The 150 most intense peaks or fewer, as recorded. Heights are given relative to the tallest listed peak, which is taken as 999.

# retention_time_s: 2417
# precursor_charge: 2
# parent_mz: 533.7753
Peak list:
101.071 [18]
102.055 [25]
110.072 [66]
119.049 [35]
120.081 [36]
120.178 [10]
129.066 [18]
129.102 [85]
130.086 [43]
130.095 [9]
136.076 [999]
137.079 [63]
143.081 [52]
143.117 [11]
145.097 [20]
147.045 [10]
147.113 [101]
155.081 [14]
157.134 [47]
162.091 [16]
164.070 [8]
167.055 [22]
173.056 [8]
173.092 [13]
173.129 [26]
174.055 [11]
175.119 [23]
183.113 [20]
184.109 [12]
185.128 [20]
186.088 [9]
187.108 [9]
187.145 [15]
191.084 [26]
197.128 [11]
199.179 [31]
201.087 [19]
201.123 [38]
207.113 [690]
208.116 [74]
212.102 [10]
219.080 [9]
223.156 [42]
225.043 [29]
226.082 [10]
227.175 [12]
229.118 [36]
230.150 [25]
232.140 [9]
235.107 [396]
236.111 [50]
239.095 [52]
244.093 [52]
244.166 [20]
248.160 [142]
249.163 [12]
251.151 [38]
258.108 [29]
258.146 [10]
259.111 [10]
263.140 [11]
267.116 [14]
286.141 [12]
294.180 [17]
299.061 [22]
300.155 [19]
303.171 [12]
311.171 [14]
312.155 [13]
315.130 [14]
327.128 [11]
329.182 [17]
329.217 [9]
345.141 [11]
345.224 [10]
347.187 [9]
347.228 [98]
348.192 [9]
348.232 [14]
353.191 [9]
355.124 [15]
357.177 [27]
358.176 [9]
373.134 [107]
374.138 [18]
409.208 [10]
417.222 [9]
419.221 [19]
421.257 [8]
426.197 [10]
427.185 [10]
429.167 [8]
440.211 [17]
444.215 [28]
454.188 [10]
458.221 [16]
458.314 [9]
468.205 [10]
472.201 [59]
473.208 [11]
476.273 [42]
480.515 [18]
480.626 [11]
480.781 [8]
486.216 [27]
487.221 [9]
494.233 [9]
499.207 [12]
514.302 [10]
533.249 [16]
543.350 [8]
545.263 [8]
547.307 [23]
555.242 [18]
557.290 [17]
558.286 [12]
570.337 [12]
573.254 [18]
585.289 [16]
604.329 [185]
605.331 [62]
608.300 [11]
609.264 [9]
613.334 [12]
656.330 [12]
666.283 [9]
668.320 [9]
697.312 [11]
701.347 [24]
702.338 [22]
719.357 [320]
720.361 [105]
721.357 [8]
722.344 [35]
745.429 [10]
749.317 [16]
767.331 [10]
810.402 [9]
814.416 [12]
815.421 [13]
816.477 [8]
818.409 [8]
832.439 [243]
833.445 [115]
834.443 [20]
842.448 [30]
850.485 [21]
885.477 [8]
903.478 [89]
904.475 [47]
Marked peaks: y1 +K (147.113), y2 +T (248.160), y3 +V (347.228), y4 +E (476.273), y5 +A (547.307), y6 +G (604.329), y7 +N[Deamidated] (719.357), y8 +L (832.439), y9 +A (903.478), b2 +YA (235.107), b3 +L (348.192), y1-H2O (129.102), y1-NH3 (130.086), y2-H2O (230.150), y3-H2O (329.217), y7-H2O (701.347), y8-NH3 (815.421), a2 (207.113), GA-CO internal (101.071), GA internal (129.066), AL-CO internal (157.134), N[Deamidated]G internal (173.056), AE-CO internal (173.092), VT-CO internal (173.129), VT-H2O internal (183.113), AL internal (185.128), AE internal (201.087), VT internal (201.123), LN[Deamidated] internal (229.118), N[Deamidated]GA internal (244.093), GAE internal (258.108), LN[Deamidated]G internal (286.141), ALN[Deamidated] internal (300.155), ALN[Deamidated]G internal (357.177), N[Deamidated]GAE internal (373.134), Imm-E (102.055), Imm-Y (136.076), Imm-Y+i (137.079), a2+i (208.116), b2+i (236.111), y2+i (249.163), GAE internal+i (259.111), y3+i (348.232), N[Deamidated]GAE internal+i (374.138), y6+i (605.331), y7+i (720.361), y8+i (833.445), y8+2i (834.443), y9+i (904.475)
Ranked matches:
* YALN[Deamidated]GAEVTK - 99%
Modifications: deamidation on N4
Formula: C47H75N11O17
Theoretical neutral mass: 1065.5342 Da
Mass error: +1.7 ppm
Matched intensity: 74%
From protein: Small ribosomal subunit protein eS4 (RpS4, P41042)
Precursor neutral mass: 1065.536 Da

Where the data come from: Sample from Drosophila melanogaster. The protease here was trypsin. The spectra come from Q Exactive, and fragmentation was by HCD.